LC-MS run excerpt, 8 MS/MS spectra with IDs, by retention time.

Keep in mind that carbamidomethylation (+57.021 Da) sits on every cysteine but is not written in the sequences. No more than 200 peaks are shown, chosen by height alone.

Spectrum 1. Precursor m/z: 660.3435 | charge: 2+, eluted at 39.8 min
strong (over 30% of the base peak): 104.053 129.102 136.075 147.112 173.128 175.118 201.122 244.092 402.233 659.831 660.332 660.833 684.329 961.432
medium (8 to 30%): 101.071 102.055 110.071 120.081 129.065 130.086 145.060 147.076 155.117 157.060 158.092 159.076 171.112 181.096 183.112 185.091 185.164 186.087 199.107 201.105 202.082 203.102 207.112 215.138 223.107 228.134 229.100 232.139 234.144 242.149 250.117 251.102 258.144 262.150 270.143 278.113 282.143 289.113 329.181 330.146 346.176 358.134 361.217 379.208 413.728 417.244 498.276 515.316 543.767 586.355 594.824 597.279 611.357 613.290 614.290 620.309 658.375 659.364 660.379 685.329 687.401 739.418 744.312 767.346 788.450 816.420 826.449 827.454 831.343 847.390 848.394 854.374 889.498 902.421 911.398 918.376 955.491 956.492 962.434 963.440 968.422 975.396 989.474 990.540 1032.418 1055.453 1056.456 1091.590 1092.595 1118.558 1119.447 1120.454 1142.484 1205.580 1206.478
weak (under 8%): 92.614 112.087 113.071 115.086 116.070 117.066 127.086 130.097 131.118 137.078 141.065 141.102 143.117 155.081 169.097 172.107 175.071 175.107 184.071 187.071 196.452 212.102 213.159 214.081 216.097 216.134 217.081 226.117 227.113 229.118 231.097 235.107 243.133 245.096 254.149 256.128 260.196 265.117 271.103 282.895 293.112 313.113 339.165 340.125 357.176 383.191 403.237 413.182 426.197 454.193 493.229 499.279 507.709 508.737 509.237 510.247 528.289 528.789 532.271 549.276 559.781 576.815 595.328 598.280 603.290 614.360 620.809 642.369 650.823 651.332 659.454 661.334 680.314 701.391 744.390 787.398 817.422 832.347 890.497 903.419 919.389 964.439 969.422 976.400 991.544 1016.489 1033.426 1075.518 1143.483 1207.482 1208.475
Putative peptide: LSYESQIHVSR with an M+1 precursor (confidence 0.99)
Modifications: none | Theoretical neutral mass: 1317.6677 Da | Explained intensity: 20% | Backbone bonds with an ion: 10 of 10
Marked peaks:
101.071  immonium Q
102.055  immonium E
110.071  immonium H
112.087  immonium R-NH3
136.075  immonium Y
137.078  immonium Y isotope
158.092  y1-NH3
173.128  a2
175.118  y1
183.112  b2-H2O
201.122  b2
262.150  y2
329.181  SQI internal
346.176  b3-H2O
361.217  y3
379.208  QIH internal
413.728  y7 2+
493.229  b4
498.276  y4
499.279  y4 isotope
559.781  y9 2+
603.290  y10 2+
611.357  y5
739.418  y6
826.449  y7
827.454  y7 isotope
955.491  y8
956.492  y8 isotope
1118.558  y9
1205.580  y10

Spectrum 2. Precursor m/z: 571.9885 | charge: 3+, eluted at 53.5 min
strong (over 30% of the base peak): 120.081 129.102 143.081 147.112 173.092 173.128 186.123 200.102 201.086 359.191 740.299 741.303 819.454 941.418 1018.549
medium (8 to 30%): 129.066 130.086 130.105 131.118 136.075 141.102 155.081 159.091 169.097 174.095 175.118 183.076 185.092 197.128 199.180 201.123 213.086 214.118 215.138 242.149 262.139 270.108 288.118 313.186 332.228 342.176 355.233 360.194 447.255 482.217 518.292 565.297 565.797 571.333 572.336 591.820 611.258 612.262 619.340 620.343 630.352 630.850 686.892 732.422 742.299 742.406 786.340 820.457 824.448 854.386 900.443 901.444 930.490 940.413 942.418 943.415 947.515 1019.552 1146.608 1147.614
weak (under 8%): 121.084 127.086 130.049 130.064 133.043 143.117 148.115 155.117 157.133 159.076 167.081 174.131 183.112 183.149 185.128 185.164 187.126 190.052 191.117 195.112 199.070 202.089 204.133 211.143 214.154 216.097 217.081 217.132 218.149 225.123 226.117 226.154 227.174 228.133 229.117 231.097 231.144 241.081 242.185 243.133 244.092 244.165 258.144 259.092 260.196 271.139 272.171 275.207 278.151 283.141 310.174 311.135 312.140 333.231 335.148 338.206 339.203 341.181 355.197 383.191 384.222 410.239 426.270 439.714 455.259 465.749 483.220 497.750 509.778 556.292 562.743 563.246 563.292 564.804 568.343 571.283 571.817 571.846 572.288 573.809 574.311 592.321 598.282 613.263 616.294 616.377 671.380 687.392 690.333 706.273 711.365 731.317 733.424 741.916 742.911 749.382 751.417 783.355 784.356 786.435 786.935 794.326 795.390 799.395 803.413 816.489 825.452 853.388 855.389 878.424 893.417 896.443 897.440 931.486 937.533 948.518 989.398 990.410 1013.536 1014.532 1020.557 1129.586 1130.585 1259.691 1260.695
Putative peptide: AAAQLLQAQSLTAN[Deamidated]GKK (confidence 0.99)
Modifications: deamidation on N14 | Theoretical neutral mass: 1712.9421 Da | Explained intensity: 37% | Backbone bonds with an ion: 15 of 16
Marked peaks:
129.102  y1-H2O
130.086  y1-NH3
143.081  b2
147.112  y1
148.115  y1 isotope
186.123  a3
187.126  a3 isotope
214.118  b3
244.092  AN[Deamidated]G internal
270.108  TAN[Deamidated]-H2O internal
271.139  AAQ internal
275.207  y2
288.118  TAN[Deamidated] internal
310.174  y6 2+
313.186  AQL internal
332.228  y3
333.231  y3 isotope
342.176  b4
355.233  QLL internal
384.222  AAQL internal
426.270  AQLL internal
447.255  y4
455.259  b5
465.749  y9-NH3 2+
509.778  y10 2+
518.292  y5
564.804  y11-H2O 2+
565.297  y11-NH3 2+
565.797  y11-NH3 2+ isotope
568.343  b6
573.809  y11 2+
574.311  y11 2+ isotope
619.340  y6
620.343  y6 isotope
630.352  y12 2+
630.850  y12 2+ isotope
686.892  y13 2+
687.392  y13 2+ isotope
732.422  y7
733.424  y7 isotope
741.916  y14-H2O 2+
742.406  y14-NH3 2+
742.911  y14-NH3 2+ isotope
786.435  y15 2+
786.935  y15 2+ isotope
819.454  y8
820.457  y8 isotope
930.490  y9-NH3
931.486  y9-NH3 isotope
947.515  y9
948.518  y9 isotope
1018.549  y10
1019.552  y10 isotope
1020.557  y10 2nd isotope
1129.586  y11-NH3
1130.585  y11-NH3 isotope
1146.608  y11
1147.614  y11 isotope
1259.691  y12
1260.695  y12 isotope

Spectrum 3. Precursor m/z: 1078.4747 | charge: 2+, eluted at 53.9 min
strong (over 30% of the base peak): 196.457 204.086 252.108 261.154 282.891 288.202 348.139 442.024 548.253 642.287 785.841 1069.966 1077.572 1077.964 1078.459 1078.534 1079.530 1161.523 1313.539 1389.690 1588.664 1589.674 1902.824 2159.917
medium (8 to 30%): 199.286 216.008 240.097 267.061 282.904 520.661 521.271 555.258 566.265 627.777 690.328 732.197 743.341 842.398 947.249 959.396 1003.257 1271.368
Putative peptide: HNNTVGDTTNEEVTSYMNK with an M+2 precursor (confidence 0.90)
Modifications: none | Theoretical neutral mass: 2152.9331 Da | Explained intensity: 33% | Backbone bonds with an ion: 7 of 18
Marked peaks:
252.108  b2
261.154  y2
348.139  b3-H2O
548.253  b5-H2O
555.258  y4
566.265  b5
642.287  y5
743.341  y6
785.841  y14-H2O 2+
842.398  y7
1588.664  y14
1589.674  y14 isotope
1902.824  y17

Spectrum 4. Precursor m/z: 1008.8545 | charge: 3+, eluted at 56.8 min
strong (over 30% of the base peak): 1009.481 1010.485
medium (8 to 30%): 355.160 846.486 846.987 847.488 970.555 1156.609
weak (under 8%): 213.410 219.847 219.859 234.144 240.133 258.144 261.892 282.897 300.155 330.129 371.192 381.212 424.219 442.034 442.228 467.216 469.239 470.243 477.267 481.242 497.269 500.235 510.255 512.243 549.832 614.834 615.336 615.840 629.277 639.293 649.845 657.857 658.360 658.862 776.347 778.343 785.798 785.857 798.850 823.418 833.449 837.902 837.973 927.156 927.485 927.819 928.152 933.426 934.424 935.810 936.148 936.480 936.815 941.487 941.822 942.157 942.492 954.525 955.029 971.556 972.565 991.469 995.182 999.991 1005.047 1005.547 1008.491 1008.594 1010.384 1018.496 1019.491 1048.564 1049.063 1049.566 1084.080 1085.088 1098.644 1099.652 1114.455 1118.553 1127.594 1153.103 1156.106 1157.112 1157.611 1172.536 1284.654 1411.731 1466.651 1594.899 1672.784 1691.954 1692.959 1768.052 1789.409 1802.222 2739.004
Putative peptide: TTPAADRGSASTSEPPTANIKPTPVVATASK with an M+1 precursor (confidence 0.99)
Modifications: none | Theoretical neutral mass: 3022.5571 Da | Explained intensity: 34% | Backbone bonds with an ion: 15 of 30
Marked peaks:
234.144  y2
240.133  PAA internal
300.155  b3
355.160  PAAD internal
371.192  b4
424.219  b5-H2O
442.228  b5
477.267  y5
481.242  PPTAN internal
497.269  PTANI internal
549.832  y11 2+
837.973  y17-NH3 2+
846.486  y17 2+
846.987  y17 2+ isotope
847.488  y17 2+ 2nd isotope
954.525  y19 2+
955.029  y19 2+ isotope
970.555  y10
971.556  y10 isotope
972.565  y10 2nd isotope
1005.047  y20 2+
1005.547  y20 2+ isotope
1018.496  b21-H2O 2+
1048.564  y21 2+
1049.063  y21 2+ isotope
1049.566  y21 2+ 2nd isotope
1084.080  y22 2+
1098.644  y11
1099.652  y11 isotope
1127.594  y23 2+
1156.106  y24 2+
1156.609  y24 2+ isotope
1157.112  y24 2+ 2nd isotope
1157.611  y24 2+ 3rd isotope
1594.899  y16
1691.954  y17
1692.959  y17 isotope

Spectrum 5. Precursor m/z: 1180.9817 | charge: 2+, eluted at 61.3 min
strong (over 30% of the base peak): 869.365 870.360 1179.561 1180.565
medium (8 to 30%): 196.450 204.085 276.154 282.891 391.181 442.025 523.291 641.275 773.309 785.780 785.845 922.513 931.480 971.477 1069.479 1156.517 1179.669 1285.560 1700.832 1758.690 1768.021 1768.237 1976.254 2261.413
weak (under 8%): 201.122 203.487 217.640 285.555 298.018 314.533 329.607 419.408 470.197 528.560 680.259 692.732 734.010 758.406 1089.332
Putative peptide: ASGGGSANGDDGEESSLPMSYDEK with an M+1 precursor (confidence 0.85); or ASGGGSAN[Deamidated]GDDGEESSLPMSYDEK (confidence 0.05)
Modifications: none | Theoretical neutral mass: 2358.9394 Da | Explained intensity: 31% | Backbone bonds with an ion: 8 of 23
Marked peaks (first sequence):
201.122  SL internal
276.154  y2
391.181  y3
470.197  b7-H2O
641.275  y5
869.365  y7
1069.479  y9
1156.517  y10
1285.560  y11
1758.690  y16

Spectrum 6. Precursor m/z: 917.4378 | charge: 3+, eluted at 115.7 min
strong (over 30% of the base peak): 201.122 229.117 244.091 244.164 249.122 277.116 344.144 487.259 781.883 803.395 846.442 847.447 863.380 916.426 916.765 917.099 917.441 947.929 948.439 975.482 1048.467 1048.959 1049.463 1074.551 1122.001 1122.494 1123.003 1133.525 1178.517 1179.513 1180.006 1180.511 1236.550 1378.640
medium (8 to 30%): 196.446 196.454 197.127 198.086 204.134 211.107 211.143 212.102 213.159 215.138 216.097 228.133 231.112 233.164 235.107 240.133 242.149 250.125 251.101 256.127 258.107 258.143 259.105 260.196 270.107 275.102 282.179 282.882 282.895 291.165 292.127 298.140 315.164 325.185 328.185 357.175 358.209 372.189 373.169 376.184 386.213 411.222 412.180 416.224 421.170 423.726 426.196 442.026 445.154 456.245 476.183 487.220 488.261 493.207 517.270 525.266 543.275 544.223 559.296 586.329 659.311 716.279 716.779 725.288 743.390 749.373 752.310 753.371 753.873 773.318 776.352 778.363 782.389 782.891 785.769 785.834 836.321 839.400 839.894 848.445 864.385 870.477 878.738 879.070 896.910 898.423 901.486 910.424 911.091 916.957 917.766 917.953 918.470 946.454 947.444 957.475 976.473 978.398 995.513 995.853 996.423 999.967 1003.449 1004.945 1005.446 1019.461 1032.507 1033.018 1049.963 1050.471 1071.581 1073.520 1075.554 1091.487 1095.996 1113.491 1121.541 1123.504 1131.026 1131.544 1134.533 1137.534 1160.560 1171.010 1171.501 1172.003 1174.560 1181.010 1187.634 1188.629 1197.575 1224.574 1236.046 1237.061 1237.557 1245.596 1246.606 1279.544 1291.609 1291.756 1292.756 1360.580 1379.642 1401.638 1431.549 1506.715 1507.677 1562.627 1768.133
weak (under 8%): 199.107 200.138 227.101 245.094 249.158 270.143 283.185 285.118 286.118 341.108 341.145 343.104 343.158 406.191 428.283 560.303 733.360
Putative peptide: ADEEVEDKGEDMTLIVEPYVTPNR with an M+1 precursor (confidence 0.90)
Modifications: none | Theoretical neutral mass: 2748.2800 Da | Explained intensity: 16% | Backbone bonds with an ion: 10 of 23
Marked peaks:
386.213  y3
423.726  y7 2+
445.154  b4
487.259  y4
488.261  y4 isotope
544.223  b5
586.329  y5
716.279  b13-H2O 2+
716.779  b13-H2O 2+ isotope
725.288  b13 2+
773.318  b14-NH3 2+
846.442  y7
847.447  y7 isotope
848.445  y7 2nd isotope
911.091  prec-H2O 3+
917.099  prec 3+
917.441  prec 3+ isotope
957.475  y8-H2O
975.482  y8
1074.551  y9
1075.554  y9 isotope
1187.634  y10
1188.629  y10 isotope
1431.549  b13-H2O

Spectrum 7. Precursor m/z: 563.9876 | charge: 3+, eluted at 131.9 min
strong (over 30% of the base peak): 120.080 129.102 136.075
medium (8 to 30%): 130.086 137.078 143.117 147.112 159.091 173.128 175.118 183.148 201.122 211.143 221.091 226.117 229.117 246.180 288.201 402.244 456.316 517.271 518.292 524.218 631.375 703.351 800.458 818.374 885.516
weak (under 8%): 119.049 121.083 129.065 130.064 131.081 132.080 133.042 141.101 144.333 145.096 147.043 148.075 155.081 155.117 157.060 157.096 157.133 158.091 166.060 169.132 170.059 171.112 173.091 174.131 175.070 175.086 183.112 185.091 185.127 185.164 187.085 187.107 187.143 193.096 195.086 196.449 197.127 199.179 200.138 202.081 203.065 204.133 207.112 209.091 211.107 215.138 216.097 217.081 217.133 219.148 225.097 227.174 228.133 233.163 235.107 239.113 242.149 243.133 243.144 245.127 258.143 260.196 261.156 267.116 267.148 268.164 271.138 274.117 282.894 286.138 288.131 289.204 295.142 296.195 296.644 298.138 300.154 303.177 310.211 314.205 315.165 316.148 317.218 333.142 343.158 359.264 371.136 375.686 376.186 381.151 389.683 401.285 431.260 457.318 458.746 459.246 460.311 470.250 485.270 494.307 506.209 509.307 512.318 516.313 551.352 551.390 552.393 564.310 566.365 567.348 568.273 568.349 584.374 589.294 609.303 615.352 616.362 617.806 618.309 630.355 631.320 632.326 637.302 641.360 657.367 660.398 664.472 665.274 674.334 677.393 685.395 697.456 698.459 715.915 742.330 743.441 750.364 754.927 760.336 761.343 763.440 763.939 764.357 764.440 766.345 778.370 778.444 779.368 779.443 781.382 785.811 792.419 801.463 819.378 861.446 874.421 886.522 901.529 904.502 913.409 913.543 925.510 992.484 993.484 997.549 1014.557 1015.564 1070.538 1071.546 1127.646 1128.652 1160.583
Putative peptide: YGVNKLEGMLQPLVK with an M+1 precursor (confidence 0.99)
Modifications: none | Theoretical neutral mass: 1687.9331 Da | Explained intensity: 30% | Backbone bonds with an ion: 13 of 14
Marked peaks:
129.102  y1-H2O
130.086  y1-NH3
136.075  immonium Y
137.078  immonium Y isotope
147.112  y1
193.096  a2
221.091  b2
246.180  y2
271.138  GVN internal
300.154  LEG internal
310.211  PLV internal
359.264  y3
456.316  y4
457.318  y4 isotope
485.270  NKLE internal
567.348  y5-NH3
568.349  y5-NH3 isotope
584.374  y5
657.367  b6-H2O
685.395  y12 2+
697.456  y6
698.459  y6 isotope
754.927  y14-NH3 2+
763.440  y14 2+
763.939  y14 2+ isotope
764.440  y14 2+ 2nd isotope
861.446  b8
885.516  y8
886.522  y8 isotope
992.484  b9
993.484  b9 isotope
1014.557  y9
1015.564  y9 isotope
1127.646  y10
1128.652  y10 isotope

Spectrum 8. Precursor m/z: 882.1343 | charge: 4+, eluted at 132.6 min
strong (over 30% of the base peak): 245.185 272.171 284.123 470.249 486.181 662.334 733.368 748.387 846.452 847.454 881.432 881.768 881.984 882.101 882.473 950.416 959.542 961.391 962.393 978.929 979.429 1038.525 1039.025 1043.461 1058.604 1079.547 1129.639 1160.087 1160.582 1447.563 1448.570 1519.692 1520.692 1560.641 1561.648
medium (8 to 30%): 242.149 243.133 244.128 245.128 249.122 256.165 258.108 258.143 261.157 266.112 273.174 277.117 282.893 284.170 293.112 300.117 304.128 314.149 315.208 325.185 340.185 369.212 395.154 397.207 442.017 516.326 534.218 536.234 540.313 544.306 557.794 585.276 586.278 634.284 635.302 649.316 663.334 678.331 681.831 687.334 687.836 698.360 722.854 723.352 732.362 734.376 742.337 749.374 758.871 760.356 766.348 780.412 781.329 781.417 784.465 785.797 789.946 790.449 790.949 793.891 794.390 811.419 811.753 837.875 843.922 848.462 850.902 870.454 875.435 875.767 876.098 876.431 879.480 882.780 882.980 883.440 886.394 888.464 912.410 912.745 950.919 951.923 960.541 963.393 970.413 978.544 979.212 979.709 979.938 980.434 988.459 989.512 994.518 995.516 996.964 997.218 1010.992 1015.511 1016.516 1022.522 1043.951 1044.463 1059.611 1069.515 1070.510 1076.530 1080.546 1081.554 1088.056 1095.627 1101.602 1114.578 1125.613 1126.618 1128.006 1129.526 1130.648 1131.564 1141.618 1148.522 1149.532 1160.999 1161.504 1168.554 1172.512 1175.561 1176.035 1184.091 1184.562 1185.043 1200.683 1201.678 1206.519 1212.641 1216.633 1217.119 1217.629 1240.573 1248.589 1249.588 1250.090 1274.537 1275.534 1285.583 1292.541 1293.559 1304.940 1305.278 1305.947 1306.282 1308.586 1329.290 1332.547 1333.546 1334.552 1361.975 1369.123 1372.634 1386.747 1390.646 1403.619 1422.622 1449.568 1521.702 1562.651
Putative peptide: MKSEPDASDPFSFEGPEIIDCEGCQIDWHK with an M+1 precursor (confidence 0.90)
Modifications: only the fixed ones | Theoretical neutral mass: 3523.5007 Da | Explained intensity: 20% | Backbone bonds with an ion: 13 of 29
Marked peaks:
284.170  y2
470.249  y3
585.276  y4
586.278  y4 isotope
698.360  y5
950.416  y15 2+
950.919  y15 2+ isotope
961.391  b9
962.393  b9 isotope
963.393  b9 2nd isotope
970.413  y16-NH3 2+
978.929  y16 2+
979.429  y16 2+ isotope
979.938  y16 2+ 2nd isotope
980.434  y16 2+ 3rd isotope
1043.461  y8
1044.463  y8 isotope
1172.512  y9
1274.537  b12-H2O
1275.534  b12-H2O isotope
1292.541  b12
1332.547  y10
1333.546  y10 isotope
1334.552  y10 2nd isotope
1447.563  y11
1448.570  y11 isotope
1449.568  y11 2nd isotope
1560.641  y12
1561.648  y12 isotope
1562.651  y12 2nd isotope

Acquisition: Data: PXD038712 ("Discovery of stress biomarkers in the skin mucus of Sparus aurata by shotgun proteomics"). The sample originates from Sparus aurata. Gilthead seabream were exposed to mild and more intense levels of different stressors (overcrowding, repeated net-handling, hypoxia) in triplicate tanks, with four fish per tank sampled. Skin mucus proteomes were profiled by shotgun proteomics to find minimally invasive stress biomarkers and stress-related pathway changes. Skin mucus diluted, solubilised with DTT/EDTA buffer, cleaned up with a 2D clean-up kit, SP3 preparation, trypsin/LysC digestion; nanoLC C18 (50 cm) on Q Exactive, positive DDA top-10 HCD. The sample: material: skin mucus; treatment: hypoxia. Digest: trypsin. Analysis was carried out on Q Exactive.